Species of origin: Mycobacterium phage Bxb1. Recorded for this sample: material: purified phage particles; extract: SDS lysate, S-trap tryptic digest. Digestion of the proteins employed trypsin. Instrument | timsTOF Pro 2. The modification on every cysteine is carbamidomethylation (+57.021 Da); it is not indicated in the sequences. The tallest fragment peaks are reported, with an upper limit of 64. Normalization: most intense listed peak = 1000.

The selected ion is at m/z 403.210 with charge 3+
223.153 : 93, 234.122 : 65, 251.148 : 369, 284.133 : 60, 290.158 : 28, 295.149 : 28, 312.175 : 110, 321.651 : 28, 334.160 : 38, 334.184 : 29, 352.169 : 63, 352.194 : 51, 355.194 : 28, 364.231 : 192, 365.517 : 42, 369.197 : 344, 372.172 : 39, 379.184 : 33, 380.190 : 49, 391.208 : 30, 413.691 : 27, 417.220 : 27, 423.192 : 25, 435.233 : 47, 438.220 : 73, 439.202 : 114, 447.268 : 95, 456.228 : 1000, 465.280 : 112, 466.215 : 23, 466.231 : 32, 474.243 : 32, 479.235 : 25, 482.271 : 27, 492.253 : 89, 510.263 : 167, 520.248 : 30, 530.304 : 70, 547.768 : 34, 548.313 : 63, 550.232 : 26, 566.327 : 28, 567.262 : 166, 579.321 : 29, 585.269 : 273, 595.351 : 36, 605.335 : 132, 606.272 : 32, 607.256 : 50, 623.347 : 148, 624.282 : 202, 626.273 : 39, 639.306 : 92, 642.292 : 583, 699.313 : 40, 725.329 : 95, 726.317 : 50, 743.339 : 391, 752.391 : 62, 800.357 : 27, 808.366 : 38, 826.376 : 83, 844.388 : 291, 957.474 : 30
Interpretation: LHITTGESGHR
Match confidence: confident
Chemical formula: C50H82N18O17
Monoisotopic mass: 1206.6105 Da
Matched intensity: 81%
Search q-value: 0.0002
Observed mass: 1206.608 Da
Order not fixed by the main ion series: H10-R11
Peak annotations:
  456.23 y4
  642.29 y6
  743.34 y7
  251.15 b2
  369.20 y3
  844.39 y8
  585.27 y5
  624.28 y6-H2O
  364.23 b3
  567.26 y5-H2O
  623.35 b6
  605.34 b6-H2O
  439.20 y4-NH3
  465.28 b4
  312.18 y2
  725.33 y7-H2O
  447.27 b4-H2O
  223.15 a2
  826.38 y8-H2O
  438.22 y4-H2O
  548.31 b5-H2O
  352.17 y3-NH3
  752.39 b7
  284.13 y5-H2O^2
  352.19 internal HIT
  726.32 y7-NH3
  372.17 y7^2
  595.35 a6
  547.77 y10^2
  957.47 y9
  334.18 internal HIT-H2O
  566.33 b5
  321.65 y6^2
  295.15 y2-NH3
  413.69 y8-H2O^2
  479.24 y9^2